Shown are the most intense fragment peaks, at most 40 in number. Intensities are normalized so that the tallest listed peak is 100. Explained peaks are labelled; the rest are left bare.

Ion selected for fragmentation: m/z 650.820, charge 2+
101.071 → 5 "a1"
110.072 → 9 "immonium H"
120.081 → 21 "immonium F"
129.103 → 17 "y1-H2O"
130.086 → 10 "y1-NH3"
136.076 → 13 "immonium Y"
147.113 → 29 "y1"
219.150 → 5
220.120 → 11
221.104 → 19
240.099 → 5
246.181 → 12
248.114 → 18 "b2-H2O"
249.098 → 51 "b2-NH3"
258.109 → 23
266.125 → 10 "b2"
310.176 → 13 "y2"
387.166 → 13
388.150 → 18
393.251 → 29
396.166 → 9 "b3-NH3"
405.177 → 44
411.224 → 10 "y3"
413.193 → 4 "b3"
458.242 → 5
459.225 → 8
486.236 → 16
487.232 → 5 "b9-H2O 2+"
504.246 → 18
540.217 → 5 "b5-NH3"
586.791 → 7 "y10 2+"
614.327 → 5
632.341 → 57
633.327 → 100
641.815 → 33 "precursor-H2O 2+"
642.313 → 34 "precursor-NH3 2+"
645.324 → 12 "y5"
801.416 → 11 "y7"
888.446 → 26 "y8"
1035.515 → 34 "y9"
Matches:
1) QHFSGVSFTYK [secure]
Modifications: none | Explained intensity: 50% | Bond coverage: 8 of 10 | Precursor neutral mass: 1299.625 Da | Stretches of unproven order: G5-V6, S7-F8

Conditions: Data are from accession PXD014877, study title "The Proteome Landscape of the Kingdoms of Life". Proteolysis: trypsin. Spectra from Q Exactive, fragmentation method HCD.